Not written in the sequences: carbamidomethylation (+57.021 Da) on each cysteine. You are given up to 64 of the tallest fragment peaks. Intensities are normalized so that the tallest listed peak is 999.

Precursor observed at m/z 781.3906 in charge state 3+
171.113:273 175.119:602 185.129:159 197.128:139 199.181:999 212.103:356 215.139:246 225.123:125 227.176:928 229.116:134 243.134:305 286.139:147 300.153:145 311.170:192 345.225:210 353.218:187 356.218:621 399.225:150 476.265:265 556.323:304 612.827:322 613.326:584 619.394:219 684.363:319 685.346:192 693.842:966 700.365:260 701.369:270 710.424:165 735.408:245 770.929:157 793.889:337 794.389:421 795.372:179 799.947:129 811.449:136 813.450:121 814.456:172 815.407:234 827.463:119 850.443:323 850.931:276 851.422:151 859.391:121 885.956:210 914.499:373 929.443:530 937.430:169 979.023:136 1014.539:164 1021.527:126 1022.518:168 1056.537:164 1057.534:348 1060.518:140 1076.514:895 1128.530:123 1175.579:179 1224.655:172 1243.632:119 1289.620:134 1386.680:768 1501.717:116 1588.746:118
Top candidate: ILELGVESDPNVFNMAHMGLR
P(correct): 99%
Other contenders: none
Calculated mass: 2341.1559 Da; Intensity explained: 60%; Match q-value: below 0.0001; Protein: glycogen phosphorylase (glgP, Q0RDG0); Position in protein: 352-372; Taxon: Frankia alni; Stretches of unproven order: G5-V6, G19-L20
Fragment ions: int. LG (171.113), y1 (175.119), a2 (199.181), int. PN (212.103), int. LE-CO (215.139), int. LE-H2O (225.123), b2 (227.176), int. VE (229.116), int. LE (243.134), int. GVE (286.139), int. ELG (300.153), int. PNV (311.170), y3 (345.225), b3 (356.218), int. ELGV (399.225), y4 (476.265), y5 (613.326), y6 (684.363), y12++ (693.842), y7 (815.407), y15++ (859.391), y8 (929.443), y17++ (937.430), y9 (1076.514), y10 (1175.579), y11 (1289.620), y12 (1386.680), y13 (1501.717), y14 (1588.746)

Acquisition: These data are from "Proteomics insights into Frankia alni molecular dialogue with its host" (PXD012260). Material from Frankia alni ACN14a was analysed. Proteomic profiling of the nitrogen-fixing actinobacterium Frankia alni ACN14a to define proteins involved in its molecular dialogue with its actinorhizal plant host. Enzyme used for proteolysis: trypsin. Instrument | Q Exactive.